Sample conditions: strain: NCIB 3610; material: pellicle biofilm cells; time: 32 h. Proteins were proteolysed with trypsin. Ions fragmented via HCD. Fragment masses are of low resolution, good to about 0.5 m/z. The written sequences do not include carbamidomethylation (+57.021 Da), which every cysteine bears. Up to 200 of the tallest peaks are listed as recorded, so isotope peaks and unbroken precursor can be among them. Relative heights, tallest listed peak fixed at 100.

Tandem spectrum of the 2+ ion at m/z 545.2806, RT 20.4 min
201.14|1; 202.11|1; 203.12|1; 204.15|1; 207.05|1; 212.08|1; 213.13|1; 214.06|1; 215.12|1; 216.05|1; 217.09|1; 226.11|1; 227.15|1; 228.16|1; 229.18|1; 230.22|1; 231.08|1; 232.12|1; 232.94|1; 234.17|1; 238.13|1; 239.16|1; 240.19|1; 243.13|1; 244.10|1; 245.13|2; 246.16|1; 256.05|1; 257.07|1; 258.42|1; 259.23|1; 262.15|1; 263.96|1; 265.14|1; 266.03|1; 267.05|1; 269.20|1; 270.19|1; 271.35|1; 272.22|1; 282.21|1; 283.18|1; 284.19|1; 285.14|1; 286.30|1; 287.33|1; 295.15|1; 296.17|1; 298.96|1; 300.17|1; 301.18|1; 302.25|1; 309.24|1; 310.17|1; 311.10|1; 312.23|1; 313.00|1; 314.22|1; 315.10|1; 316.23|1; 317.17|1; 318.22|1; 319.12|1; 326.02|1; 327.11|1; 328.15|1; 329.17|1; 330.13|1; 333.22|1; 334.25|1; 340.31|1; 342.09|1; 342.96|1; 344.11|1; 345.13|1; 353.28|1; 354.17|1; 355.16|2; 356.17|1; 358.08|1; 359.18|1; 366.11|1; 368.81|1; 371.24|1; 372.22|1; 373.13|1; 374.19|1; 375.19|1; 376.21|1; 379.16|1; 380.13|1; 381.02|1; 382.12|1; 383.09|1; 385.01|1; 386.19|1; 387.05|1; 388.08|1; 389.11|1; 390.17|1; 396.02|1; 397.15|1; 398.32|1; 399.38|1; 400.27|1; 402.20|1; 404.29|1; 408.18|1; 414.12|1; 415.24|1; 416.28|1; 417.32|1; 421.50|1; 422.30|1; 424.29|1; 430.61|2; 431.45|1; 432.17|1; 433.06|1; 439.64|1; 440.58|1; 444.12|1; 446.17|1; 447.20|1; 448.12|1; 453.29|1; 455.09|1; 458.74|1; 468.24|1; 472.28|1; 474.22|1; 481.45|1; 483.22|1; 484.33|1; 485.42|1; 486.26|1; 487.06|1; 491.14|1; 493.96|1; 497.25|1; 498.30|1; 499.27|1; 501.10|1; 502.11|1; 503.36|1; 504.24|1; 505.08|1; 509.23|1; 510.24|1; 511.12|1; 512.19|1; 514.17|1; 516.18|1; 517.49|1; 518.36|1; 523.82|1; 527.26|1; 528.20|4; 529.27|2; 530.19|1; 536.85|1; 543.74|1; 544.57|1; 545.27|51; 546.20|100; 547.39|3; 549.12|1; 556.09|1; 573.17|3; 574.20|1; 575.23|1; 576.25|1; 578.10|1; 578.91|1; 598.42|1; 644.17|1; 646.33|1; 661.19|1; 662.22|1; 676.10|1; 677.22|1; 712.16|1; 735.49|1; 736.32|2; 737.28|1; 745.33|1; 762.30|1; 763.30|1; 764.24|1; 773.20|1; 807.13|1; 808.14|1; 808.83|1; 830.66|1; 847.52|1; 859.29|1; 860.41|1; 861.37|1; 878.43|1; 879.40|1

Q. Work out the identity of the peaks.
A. 430.61 (y_8++) | 333.22 (y_3) | 203.12 (a_2) | 231.08 (b_2) | 262.15 (y_2) | 300.17 (a_3) | 661.19 (y_6) | 859.29 (y_8) | 446.17 (y_4) | 213.13 (b_2-H2O) | 310.17 (b_3-H2O) | 447.20 (y_4 iso1)

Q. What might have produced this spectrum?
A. ETPTNTLASR
Probability: 0.99